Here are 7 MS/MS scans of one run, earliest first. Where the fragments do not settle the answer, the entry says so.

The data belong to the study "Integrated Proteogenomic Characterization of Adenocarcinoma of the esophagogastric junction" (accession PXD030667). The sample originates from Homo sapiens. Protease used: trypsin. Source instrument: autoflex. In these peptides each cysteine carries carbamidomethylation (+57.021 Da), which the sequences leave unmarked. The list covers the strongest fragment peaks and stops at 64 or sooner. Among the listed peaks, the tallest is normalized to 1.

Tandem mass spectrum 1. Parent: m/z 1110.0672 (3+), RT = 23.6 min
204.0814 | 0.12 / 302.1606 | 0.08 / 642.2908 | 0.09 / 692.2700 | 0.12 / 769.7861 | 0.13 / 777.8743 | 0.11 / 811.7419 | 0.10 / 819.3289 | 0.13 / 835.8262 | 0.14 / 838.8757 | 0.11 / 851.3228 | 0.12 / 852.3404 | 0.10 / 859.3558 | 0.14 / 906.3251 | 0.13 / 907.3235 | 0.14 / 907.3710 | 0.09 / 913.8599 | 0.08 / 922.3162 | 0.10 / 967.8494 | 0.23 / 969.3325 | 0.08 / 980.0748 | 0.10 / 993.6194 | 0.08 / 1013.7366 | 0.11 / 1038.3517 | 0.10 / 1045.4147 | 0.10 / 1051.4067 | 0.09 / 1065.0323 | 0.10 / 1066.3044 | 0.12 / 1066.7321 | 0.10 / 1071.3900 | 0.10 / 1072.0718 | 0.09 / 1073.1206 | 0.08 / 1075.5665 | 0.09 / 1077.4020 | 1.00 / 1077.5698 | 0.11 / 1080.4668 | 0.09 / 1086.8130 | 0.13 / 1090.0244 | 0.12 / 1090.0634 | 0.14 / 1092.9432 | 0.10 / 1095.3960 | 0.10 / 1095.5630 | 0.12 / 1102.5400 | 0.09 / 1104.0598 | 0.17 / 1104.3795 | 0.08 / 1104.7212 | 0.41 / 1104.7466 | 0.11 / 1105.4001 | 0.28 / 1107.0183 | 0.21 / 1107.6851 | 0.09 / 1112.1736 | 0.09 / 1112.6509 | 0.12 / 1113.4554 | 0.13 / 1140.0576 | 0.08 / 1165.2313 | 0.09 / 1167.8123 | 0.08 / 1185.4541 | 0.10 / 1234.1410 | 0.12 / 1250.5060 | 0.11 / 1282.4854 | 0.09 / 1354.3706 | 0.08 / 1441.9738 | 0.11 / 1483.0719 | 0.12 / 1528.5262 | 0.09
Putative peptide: no peptide assigned

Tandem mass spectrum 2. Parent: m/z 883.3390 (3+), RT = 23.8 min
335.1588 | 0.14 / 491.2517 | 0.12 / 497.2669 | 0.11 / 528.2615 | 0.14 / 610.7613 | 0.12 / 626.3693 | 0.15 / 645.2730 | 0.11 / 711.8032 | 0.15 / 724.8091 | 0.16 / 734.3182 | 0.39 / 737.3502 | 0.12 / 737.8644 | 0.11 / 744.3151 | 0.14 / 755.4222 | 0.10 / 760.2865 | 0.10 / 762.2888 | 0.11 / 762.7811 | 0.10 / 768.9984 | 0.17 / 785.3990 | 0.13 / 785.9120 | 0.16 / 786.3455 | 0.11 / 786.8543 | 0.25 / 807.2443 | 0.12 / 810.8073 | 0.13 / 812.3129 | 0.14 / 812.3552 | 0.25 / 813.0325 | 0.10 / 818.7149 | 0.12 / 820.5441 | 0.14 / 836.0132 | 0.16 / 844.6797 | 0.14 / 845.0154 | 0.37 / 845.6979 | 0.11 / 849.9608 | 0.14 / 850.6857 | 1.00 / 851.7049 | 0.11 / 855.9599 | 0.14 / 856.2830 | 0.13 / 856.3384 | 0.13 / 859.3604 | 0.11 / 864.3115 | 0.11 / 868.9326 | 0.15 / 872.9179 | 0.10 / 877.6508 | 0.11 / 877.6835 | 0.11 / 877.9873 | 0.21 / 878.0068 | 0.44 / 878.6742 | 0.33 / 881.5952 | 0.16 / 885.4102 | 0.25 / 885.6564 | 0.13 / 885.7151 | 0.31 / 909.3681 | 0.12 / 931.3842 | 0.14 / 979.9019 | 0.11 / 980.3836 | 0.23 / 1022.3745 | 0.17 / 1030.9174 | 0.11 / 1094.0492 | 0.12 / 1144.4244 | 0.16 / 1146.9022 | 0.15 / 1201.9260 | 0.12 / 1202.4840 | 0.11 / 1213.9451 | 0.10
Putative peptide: KPDGVKES(ph)TES(ph)SNTT(ph)IEDEDVK
Chance of being right: 40%
Other candidates: KPDGVKES(ph)TES(ph)SNT(ph)TIEDEDVK (confidence 15%); KPDGVKEST(ph)ES(ph)SNTT(ph)IEDEDVK (confidence 10%); KPDGVKES(ph)T(ph)ESSNTT(ph)IEDEDVK (confidence 5%); something else (confidence 30%)
Localization is not certain.
Annotated peaks for the leading candidate:
b5 497.2669
b11-H3PO4++ 610.7613
y6 734.3182
b13++ 760.2865
b14++ 810.8073
p-H3PO4+++ 850.6857
y14++ 864.3115
b17++ 1022.3745
b18-H3PO4++ 1030.9174
b19++ 1144.4244
b20++ 1201.9260
b21-H3PO4++ 1202.4840

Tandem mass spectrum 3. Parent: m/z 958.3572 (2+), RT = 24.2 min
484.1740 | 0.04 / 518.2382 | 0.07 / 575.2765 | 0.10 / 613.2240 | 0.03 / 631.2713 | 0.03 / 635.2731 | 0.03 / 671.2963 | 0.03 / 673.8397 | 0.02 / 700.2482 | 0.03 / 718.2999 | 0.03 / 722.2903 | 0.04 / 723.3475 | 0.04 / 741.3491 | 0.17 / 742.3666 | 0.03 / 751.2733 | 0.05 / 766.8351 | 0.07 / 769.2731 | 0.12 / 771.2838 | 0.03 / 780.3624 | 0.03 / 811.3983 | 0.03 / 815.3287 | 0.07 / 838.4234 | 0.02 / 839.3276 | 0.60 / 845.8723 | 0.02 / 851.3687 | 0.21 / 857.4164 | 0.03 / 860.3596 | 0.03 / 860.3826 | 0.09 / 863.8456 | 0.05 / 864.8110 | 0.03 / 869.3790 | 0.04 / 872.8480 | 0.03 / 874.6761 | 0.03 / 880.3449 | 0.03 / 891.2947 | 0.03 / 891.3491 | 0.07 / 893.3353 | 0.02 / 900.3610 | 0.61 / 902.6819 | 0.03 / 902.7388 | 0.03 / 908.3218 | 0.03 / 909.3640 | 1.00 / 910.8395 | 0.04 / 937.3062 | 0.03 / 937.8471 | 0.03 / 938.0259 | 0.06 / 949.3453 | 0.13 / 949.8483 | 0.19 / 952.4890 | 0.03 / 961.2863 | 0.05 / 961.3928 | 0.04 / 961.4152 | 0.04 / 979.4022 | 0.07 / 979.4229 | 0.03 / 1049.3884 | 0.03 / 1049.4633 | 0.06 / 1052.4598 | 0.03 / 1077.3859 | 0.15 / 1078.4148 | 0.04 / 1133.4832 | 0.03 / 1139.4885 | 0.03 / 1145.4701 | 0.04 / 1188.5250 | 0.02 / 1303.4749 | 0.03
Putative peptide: TSS(ph)KESS(ph)PIPS(ph)PTSDR
Chance of being right: 45%
Other candidates: TS(ph)SKESS(ph)PIPS(ph)PTSDR (confidence 5%); TSS(ph)KES(ph)SPIPS(ph)PTSDR (confidence 5%); something else (confidence 45%)
Localization is not certain.
Annotated peaks for the leading candidate:
b4 484.1740
y5 575.2765
b5 613.2240
b6 700.2482
y7-H3PO4 741.3491
b7-H3PO4 769.2731
y14-H3PO4++ 815.3287
y7 839.3276
p-H3PO4++ 909.3640
p-H2O++ 949.3453
p-NH3++ 949.8483
b9-H3PO4 979.4229
a9 1049.3884
y9 1049.4633
b9 1077.3859
y11 1303.4749

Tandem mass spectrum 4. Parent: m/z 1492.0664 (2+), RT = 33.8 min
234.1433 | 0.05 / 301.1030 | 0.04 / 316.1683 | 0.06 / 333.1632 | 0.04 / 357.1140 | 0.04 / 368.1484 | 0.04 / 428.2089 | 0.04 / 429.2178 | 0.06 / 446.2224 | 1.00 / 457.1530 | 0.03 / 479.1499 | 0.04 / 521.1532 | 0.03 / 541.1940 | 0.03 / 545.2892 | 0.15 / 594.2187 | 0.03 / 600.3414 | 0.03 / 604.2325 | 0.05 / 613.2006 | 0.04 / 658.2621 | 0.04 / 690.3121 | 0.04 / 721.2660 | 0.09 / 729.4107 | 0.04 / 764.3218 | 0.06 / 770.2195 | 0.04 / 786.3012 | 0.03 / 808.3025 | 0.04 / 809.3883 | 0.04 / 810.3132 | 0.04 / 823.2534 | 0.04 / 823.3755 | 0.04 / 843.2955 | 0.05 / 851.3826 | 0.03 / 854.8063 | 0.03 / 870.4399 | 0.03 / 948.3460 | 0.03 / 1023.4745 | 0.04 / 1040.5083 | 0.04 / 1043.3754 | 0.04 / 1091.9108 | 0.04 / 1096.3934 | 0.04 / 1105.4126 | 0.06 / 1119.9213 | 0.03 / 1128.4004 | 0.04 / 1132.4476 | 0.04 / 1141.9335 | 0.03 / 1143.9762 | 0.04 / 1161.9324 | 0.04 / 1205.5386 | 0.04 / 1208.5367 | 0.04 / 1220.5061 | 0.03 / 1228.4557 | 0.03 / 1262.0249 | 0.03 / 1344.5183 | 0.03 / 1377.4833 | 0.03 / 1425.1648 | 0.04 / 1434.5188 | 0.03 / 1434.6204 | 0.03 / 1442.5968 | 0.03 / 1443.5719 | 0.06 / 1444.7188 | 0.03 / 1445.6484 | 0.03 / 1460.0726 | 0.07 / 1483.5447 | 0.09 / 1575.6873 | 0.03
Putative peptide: DTM(ox)DLESSS(ph)SEEEKEDDDDALVPDSK at M+1
Chance of being right: 30%
Other candidates: DTM(ox)DLESSSS(ph)EEEKEDDDDALVPDSK at M+1 (confidence 30%); DTM(ox)DLESS(ph)SSEEEKEDDDDALVPDSK at M+1 (confidence 25%); something else (confidence 15%)
Localization is not certain.
Taxon: Homo sapiens
Annotated peaks for the leading candidate:
y2 234.1433
y4-H2O 428.2089
y4 446.2224
y5 545.2892
b6 721.2660
y7 729.4107
b7 808.3025
y14 1575.6873

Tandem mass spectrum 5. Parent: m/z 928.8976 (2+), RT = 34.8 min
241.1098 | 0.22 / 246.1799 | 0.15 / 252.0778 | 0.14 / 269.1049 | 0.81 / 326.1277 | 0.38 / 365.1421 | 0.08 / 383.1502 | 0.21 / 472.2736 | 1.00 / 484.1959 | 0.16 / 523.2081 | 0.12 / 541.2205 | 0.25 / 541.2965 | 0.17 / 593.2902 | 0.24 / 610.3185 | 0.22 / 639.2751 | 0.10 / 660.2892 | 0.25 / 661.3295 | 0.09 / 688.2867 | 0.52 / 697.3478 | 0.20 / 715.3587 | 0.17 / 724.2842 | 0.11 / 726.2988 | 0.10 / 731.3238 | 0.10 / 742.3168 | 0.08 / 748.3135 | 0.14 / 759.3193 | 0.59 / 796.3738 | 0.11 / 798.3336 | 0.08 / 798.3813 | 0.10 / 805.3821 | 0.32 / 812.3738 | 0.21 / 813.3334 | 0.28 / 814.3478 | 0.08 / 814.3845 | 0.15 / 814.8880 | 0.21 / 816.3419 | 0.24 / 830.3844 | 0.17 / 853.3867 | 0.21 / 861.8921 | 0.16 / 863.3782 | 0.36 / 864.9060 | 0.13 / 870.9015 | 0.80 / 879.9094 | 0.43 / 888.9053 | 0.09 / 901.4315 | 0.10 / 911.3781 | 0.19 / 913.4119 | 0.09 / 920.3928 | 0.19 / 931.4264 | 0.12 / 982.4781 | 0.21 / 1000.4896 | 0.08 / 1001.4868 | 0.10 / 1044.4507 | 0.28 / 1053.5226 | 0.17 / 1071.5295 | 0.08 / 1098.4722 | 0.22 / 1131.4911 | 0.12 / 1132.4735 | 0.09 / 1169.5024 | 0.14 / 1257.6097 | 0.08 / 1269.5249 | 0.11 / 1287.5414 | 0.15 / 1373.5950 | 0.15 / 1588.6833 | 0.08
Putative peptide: MHGGTGFAGIDSSS(ph)PEVK
Chance of being right: 98%
Modified residues: phosphorylation on S14
Formula: C75H118N21O30PS
Taxon: Homo sapiens
Annotated peaks:
a2 241.1098
y2 246.1799
b2 269.1049
b3 326.1277
b4-H2O 365.1421
b4 383.1502
y4 472.2736
b5 484.1959
b6-H2O 523.2081
b6 541.2205
y5-H3PO4 541.2965
y5 639.2751
a7 660.2892
b7 688.2867
y7-H3PO4 715.3587
y6 726.2988
a8 731.3238
b8 759.3193
b9-H2O 798.3336
y7 813.3334
y17-H3PO4++ 814.3845
y17-H3PO4++ M+1 814.8880
b9 816.3419
y8-H3PO4 830.3844
y17++ 863.3782
p-H3PO4++ 879.9094
p-NH3++ 920.3928
y10-H3PO4 1000.4896
y10-H3PO4 M+1 1001.4868
b11 1044.4507
y11-H3PO4 1071.5295
y10 1098.4722
b12 1131.4911
y11 1169.5024
b14-H3PO4 1287.5414
y13 1373.5950
y16 1588.6833

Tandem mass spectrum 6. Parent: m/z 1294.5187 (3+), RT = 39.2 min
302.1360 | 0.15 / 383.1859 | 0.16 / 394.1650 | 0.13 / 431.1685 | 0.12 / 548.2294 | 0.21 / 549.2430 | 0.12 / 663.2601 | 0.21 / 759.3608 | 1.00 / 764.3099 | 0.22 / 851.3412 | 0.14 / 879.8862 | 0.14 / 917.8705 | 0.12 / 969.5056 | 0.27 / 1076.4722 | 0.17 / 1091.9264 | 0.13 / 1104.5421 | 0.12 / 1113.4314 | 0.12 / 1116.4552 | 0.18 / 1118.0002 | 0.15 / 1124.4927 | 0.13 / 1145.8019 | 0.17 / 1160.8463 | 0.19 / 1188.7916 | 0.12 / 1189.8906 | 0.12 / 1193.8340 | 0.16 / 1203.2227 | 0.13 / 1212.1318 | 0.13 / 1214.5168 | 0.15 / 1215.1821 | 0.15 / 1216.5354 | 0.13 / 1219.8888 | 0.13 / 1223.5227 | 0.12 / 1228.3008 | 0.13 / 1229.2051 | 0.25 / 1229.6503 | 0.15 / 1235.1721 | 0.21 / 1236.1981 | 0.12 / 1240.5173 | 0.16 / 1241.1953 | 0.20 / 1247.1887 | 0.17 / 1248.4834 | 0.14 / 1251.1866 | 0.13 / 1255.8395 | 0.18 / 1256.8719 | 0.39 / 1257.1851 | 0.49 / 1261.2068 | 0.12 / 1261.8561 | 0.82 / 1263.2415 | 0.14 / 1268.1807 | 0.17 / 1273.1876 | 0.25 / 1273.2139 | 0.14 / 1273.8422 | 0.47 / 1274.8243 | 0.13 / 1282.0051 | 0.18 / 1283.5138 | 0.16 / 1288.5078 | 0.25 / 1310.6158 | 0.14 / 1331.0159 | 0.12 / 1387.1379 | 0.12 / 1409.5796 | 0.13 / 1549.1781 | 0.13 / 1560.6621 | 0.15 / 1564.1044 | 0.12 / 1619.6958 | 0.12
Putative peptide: M(ox)AETVDTSEMVNGAT(ph)EQRT(ph)SSKESS(ph)PIPSPTSDR
Chance of being right: 10%
Other candidates: M(ox)AETVDTSEMVNGATEQRT(ph)SS(ph)KES(ph)SPIPSPTSDR (confidence 10%); M(ox)AETVDTSEMVNGAT(ph)EQRTSS(ph)KES(ph)SPIPSPTSDR (confidence 10%); M(ox)AETVDTSEMVNGATEQRT(ph)S(ph)SKES(ph)SPIPSPTSDR (confidence 5%); something else (confidence 65%)
Localization is not certain.
Annotated peaks for the leading candidate:
int. AET 302.1360
b5 548.2294
b6 663.2601
y7 759.3608
b7 764.3099
b8 851.3412
y9 969.5056
y19-NH3++ 1116.4552
y11 1223.5227
p-H3PO4+++ 1261.8561
p-CH4SO+++ 1273.1876
p-H2O+++ 1288.5078

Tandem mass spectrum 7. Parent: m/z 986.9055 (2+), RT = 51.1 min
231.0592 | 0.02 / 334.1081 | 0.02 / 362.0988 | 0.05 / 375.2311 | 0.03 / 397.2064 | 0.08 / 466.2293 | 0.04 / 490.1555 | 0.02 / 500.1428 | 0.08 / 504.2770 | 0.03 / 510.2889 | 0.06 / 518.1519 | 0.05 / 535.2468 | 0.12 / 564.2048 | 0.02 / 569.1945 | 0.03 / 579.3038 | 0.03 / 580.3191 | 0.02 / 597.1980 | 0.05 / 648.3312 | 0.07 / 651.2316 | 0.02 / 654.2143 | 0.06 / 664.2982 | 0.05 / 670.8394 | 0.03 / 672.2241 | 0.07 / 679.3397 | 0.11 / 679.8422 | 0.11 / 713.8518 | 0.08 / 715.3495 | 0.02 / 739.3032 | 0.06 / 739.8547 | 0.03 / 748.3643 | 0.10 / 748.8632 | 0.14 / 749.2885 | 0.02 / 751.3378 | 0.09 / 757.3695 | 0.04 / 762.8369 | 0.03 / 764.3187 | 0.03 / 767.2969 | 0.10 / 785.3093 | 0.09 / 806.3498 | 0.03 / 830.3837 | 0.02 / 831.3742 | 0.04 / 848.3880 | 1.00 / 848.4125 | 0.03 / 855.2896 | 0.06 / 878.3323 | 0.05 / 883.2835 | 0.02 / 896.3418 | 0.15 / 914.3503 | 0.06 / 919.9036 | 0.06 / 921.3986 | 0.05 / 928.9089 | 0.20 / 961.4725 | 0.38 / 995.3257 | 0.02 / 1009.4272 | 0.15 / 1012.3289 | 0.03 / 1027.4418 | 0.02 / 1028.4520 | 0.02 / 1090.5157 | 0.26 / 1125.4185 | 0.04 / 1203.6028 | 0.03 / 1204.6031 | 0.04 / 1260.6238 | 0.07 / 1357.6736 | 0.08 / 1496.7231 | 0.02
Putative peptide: DDMSS(ph)PGLELPSCELSR
Chance of being right: 98%
Modified residues: phosphorylation on S5
Formula: C76H126N21O34PS2
Taxon: Homo sapiens
Annotated peaks:
b2 231.0592
a3 334.1081
b3 362.0988
y3 375.2311
int. PGLE 397.2064
y4 504.2770
int. PGLEL 510.2889
b5-H3PO4 518.1519
y5 664.2982
y12-NH3++ 670.8394
b7-H3PO4 672.2241
y12++ 679.3397
y12++ M+1 679.8422
y13-H3PO4++ 713.8518
y6 751.3378
y14-H3PO4++ 757.3695
y13++ 762.8369
b8-H3PO4 785.3093
y14++ 806.3498
y7-H2O 830.3837
y7-NH3 831.3742
y7 848.3880
a8 855.2896
b8 883.2835
b9-H3PO4 914.3503
y8 961.4725
b9 1012.3289
b10-H3PO4 1027.4418
b10-H3PO4 M+1 1028.4520
y9 1090.5157
b10 1125.4185
y10 1203.6028
y10 M+1 1204.6031
y11 1260.6238
y12 1357.6736